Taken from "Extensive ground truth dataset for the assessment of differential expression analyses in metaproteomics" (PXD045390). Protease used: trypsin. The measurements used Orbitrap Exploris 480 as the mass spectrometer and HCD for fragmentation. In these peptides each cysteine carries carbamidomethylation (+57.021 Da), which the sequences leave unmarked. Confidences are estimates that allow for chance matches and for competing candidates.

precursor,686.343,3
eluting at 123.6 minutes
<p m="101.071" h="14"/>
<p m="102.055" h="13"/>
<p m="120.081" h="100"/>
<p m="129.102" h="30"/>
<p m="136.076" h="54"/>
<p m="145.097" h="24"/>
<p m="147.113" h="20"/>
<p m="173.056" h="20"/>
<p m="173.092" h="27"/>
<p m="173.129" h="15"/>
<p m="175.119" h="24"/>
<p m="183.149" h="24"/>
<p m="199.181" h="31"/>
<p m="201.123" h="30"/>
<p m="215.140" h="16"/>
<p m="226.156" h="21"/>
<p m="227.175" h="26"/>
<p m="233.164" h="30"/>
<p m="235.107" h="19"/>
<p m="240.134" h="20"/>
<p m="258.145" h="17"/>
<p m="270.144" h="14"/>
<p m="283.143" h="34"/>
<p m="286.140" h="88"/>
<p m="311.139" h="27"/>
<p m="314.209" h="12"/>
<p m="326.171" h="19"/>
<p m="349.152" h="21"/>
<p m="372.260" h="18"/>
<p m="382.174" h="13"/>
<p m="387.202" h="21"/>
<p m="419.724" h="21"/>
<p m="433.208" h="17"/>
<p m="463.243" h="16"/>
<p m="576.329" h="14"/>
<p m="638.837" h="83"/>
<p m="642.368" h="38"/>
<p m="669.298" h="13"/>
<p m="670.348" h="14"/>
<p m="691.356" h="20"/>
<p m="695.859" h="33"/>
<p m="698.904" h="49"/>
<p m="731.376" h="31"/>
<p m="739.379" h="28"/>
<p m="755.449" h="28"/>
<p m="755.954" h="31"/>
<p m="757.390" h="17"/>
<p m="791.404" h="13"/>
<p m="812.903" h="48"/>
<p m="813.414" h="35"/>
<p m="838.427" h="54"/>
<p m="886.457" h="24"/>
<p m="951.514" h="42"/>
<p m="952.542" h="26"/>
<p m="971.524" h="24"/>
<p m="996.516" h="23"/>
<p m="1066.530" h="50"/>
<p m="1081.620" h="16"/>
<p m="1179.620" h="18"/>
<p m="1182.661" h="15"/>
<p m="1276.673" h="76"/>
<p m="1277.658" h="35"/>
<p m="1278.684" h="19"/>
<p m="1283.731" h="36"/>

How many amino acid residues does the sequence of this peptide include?
Length: 17 residues.

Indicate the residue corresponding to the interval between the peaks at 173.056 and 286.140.
Gap 113.084: leucine or isoleucine (L/I), residue mass 113.084.

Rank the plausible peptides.
GDLFYANPLDLFDLCKR [near certain, 99%]

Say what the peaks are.
imm F (120.08) | b3 (286.14) | y10++ (638.84) | y10 (1276.67) | imm Y (136.08) | y6 (838.43) | y8 (1066.53) | y13++ (812.90) | y7 (951.51) | FY-CO internal (283.14) | y11++ (695.86) | y12++ (731.38) | FY internal (311.14) | y14++ (886.46) | y1 (175.12) | YAN internal (349.15) | y5 (691.36) | b2 (173.06) | PLD internal (326.17) | YA internal (235.11) | y9 (1179.62) | b4 (433.21) | a3 (258.15) | y3 (463.24) | y4 (576.33) | FYA internal (382.17)

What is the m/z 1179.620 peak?
Peak at m/z 1179.620, assigned y9: the last 9 residues (LDLFDLCKR), charge 1+.

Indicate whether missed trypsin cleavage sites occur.
The chain stayed uncut after K16, which makes 1.

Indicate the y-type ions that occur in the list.
y1, y3, y4, y5, y6, y7, y8, y9, y10, y11, y12, y13 and y14.